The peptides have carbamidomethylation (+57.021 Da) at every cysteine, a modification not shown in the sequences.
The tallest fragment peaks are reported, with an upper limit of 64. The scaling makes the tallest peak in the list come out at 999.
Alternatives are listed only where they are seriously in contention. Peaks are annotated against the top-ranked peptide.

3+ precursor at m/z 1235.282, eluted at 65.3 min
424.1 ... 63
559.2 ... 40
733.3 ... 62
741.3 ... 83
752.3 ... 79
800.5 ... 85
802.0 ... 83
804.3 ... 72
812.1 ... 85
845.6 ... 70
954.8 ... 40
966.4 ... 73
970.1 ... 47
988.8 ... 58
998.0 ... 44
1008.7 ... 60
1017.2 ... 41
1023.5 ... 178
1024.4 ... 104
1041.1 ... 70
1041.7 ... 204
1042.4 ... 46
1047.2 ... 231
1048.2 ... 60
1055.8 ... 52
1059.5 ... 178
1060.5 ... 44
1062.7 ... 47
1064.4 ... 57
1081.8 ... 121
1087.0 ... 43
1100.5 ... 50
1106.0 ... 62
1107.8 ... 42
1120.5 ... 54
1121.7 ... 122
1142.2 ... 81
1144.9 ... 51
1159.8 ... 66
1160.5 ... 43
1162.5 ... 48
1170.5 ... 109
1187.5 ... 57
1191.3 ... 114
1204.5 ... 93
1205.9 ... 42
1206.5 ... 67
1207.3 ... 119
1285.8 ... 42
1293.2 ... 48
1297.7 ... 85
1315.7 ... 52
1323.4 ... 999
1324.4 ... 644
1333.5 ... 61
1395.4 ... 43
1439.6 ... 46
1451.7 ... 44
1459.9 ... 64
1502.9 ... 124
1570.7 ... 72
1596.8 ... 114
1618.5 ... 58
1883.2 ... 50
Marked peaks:
559.2: b5
800.5: y16(2+)
1041.7: b11-H2O
1042.4: b11-NH3
1047.2: y21(2+)
1059.5: b11
1060.5: b11 13C
1187.5: b25(2+)
1323.4: y27(2+)
Shortlist: {"QAEETAASASLPPAASEPSLPVPATPSAQSEPEKDSGV": "60%"}
Precursor neutral mass: 3702.824 Da

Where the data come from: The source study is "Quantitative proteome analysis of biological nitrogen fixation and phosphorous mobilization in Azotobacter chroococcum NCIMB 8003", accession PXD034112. Digestion was done with trypsin. Tandem mass spectra were obtained on Orbitrap Fusion by means of CID fragmentation. The fragment scans are low resolution (about ±0.5 m/z).